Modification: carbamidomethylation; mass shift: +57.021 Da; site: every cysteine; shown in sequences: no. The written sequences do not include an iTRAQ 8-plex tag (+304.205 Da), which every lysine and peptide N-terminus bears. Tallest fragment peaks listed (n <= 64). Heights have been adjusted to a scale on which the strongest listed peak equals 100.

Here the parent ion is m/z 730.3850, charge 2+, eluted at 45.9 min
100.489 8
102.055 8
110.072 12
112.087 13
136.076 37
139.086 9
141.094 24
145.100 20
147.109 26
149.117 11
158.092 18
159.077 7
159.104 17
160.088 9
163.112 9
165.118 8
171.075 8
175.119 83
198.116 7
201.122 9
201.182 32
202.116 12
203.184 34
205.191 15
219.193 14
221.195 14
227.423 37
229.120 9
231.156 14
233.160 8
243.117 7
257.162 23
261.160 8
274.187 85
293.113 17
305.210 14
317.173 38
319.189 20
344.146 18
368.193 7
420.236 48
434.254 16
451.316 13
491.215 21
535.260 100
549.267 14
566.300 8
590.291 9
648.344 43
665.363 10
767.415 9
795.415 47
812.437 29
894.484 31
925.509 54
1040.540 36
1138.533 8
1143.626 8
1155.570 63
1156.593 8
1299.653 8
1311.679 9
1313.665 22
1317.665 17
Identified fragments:
* 535.260 = b2
* 274.187 = y2
* 175.119 = y1
* 925.509 = y7
* 420.236 = b1
* 795.415 = b4
* 648.344 = b3
* 136.076 = Y immonium
* 1040.540 = y8
* 894.484 = b5
* 812.437 = y6
* 257.162 = y2-NH3
* 158.092 = y1-NH3
* 293.113 = int. YE
* 305.210 = tag ion
* 549.267 = y4-NH3
* 112.087 = R-NH3 immonium
* 665.363 = y5
* 566.300 = y4
* 261.160 = int. IF
* 102.055 = E immonium
ID: DDIFVYEVR
Estimated confidence: 99%
Molecular formula: C60[13C]7H102N15[15N]O20
Theoretical neutral mass: 1458.7661 Da
Precursor mass error: -7.3 ppm
Backbone bonds with an ion: 7 of 8
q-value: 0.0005
Precursor neutral mass: 1458.755 Da

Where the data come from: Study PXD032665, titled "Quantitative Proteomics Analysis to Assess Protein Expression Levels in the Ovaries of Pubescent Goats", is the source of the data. Sample origin: Capra hircus. Recorded for this sample: strain: Anhui white goat; material: ovary; itraq mix: prepubertal and pubertal ovaries. Cleavage enzyme: trypsin. These spectra were measured on Q Exactive HF.